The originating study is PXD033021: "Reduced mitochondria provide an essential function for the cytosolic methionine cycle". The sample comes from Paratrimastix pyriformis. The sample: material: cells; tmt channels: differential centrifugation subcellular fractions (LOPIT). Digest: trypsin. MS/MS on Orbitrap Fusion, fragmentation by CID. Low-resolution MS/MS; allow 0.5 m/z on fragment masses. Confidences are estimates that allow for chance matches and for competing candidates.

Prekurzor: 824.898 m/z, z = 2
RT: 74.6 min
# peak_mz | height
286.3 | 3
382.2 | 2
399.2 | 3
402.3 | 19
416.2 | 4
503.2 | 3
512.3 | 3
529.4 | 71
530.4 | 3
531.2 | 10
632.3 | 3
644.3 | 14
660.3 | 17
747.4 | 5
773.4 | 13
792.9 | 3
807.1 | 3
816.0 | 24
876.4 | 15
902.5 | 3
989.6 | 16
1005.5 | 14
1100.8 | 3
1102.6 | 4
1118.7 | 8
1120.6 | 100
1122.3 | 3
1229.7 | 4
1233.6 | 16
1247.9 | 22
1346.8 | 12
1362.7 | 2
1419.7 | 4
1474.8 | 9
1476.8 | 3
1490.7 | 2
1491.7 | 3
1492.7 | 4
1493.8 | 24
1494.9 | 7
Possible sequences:
1. (tmt)-GDEESEEDILQR: 99%
Chemical formula: C64[13C]4H110N17[15N]O29
Monoisotopic mass: 1647.7791 Da
Explained intensity: 87%
Cleavages seen: 11 of 11
From protein: ZZ-type domain-containing protein (PAPYR_6904, A0ABQ8UJT9)
Position in protein: 42-53
Precursor neutral mass: 1647.781 Da
Residues whose order the peaks leave open: none
Peak annotations: 286.3 [y2-17] | 399.2 [y3-17] | 402.3 [b2] | 416.2 [y3] | 503.2 [a3] | 512.3 [y4-17] | 529.4 [y4] | 530.4 [y4 isotope] | 531.2 [b3] | 632.3 [a4] | 644.3 [y5] | 660.3 [b4] | 747.4 [b5] | 773.4 [y6] | 816.0 [precursor-18(2+)] | 876.4 [b6] | 902.5 [y7] | 989.6 [y8] | 1005.5 [b7] | 1102.6 [b8-18] | 1118.7 [y9] | 1120.6 [b8] | 1229.7 [y10-18] | 1233.6 [b9] | 1247.9 [y10] | 1346.8 [b10] | 1362.7 [y11] | 1474.8 [b11]